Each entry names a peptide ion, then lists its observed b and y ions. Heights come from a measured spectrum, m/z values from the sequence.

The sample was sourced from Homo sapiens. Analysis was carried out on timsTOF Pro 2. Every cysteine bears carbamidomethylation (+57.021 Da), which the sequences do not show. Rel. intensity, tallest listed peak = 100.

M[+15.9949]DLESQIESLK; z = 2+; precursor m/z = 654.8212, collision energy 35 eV
260.197 37 y2
347.229 50 y3
476.271 42 y4
505.196 31 b4
589.356 71 y5
592.228 41 b5
717.414 58 y6
720.287 100 b6

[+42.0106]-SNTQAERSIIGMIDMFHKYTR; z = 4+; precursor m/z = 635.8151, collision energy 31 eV
276.167 65 y2
345.140 63 b3
426.230 35 y6²⁺
439.230 58 y3
458.710 100 b8²⁺
473.199 34 b4
491.750 65 y7²⁺
544.236 52 b5
549.263 76 y8²⁺
567.325 77 y4
605.805 40 y9²⁺
671.326 94 y10²⁺
699.836 77 y11²⁺
704.384 56 y5
756.379 79 y12²⁺
812.921 44 y13²⁺
829.380 47 b7
851.452 39 y6
856.437 54 y14²⁺
916.412 37 b8
982.493 42 y7
1029.496 48 b9
1034.527 33 y17²⁺
1097.520 37 y8
1098.556 47 y18²⁺
1210.604 42 y9

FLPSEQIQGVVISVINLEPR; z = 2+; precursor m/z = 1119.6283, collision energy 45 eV
401.214 59 y3
574.287 72 b5
628.341 78 y5
702.346 64 b6
741.425 33 y6
815.430 38 b7
927.526 29 y8
943.488 58 b8
1000.510 54 b9
1040.610 29 y9
1099.578 40 b10
1139.678 10 y10
1198.647 57 b11
1238.747 35 y11
1295.768 100 y12
1423.827 60 y13

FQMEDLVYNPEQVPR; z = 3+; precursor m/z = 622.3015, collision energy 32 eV
276.134 37 b2
363.201 65 y6²⁺
371.240 41 y3
420.222 20 y7²⁺
499.299 50 y4
536.217 46 b4
628.341 29 y5
651.244 50 b5
725.394 100 y6
764.328 58 b6
839.437 34 y7
863.397 26 b7
1002.500 58 y8
1026.460 8 b8
1101.569 52 y9

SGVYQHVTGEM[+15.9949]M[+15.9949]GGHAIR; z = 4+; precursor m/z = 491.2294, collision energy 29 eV
248.653 48 y4²⁺
288.203 46 y2
359.240 65 y3
496.299 11 y4
517.231 13 y9²⁺
545.742 100 y10²⁺
553.320 41 y5
596.266 25 y11²⁺
610.342 31 y6
645.800 35 y12²⁺
672.310 17 b6
714.330 31 y13²⁺
757.377 27 y7
771.378 22 b7
872.426 12 b8
1090.477 11 y10
1191.525 7 y11